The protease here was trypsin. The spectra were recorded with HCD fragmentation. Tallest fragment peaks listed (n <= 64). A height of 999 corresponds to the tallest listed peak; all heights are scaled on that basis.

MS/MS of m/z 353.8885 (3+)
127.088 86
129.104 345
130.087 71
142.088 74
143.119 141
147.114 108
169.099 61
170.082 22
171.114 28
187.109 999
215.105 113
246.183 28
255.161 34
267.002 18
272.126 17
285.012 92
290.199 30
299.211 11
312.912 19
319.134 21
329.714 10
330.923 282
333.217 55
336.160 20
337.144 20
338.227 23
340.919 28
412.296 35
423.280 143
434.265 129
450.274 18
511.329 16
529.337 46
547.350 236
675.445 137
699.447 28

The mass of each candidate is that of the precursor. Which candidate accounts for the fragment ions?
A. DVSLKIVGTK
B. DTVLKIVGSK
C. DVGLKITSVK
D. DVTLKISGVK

C fits best.

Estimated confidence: high
Explained peaks: a2 (187.109), y1-H2O (129.104), y5 (547.350), y8++ (423.280), int. GL-CO (143.119), y6 (675.445), y4 (434.265), b2 (215.105), y1 (147.114), y1-NH3 (130.087), y3 (333.217), y5-H2O (529.337), int. GLKI (412.296), y2 (246.183), int. GL (171.114), y6++ (338.227), b3 (272.126), int. GLK (299.211), y6-NH3++ (329.714)